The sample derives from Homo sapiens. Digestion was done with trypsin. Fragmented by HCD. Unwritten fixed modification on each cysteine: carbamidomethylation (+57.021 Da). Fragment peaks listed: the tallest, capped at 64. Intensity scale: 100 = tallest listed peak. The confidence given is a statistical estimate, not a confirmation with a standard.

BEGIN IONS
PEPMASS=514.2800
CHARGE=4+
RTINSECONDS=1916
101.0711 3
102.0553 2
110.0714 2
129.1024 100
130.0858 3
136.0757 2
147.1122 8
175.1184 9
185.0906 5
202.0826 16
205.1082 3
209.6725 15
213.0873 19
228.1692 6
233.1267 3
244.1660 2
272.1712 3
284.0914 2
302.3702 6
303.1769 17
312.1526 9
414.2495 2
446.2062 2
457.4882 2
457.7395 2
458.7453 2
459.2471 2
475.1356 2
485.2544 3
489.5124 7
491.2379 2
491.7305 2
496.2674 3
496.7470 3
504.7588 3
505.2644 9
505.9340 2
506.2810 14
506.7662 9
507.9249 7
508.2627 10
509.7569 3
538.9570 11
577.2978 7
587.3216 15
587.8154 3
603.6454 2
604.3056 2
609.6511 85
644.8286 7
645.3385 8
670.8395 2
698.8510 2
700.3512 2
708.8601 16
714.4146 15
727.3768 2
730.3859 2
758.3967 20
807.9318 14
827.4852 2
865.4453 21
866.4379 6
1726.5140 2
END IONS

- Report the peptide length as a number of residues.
  It contains 17 residues.

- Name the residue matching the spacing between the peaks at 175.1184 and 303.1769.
  A residue mass of 128.0586, that of glutamine (Q), matches the observed gap of 128.0585.

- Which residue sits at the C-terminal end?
  The residue is arginine (R).

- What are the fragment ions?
  y1 +R at 175.1184 | y2 +Q at 303.1769 | y7++ at 458.7453 | y9++ +KE at 587.3216 | y10++ +D at 644.8286 | y11++ +Q at 708.8601 | y12++ +V at 758.3967 | y12+++ at 505.9340 | y13++ +V at 807.9318 | y13+++ at 538.9570 | y14++ +D at 865.4453 | y14+++ at 577.2978 | y15+++ +P at 609.6511 | y15++++ at 457.4882 | y16++++ +K at 489.5124 | b2 +VK at 228.1692 | y11-NH3++ at 700.3512 | PD-CO internal at 185.0906 | PD internal at 213.0873 | PDV internal at 312.1526 | Q immonium at 101.0711 | E immonium at 102.0553 | y15++++ M+1 at 457.7395 | y7++ M+1 at 459.2471

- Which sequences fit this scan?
  * VKPDVVQDKETERNLQR 99%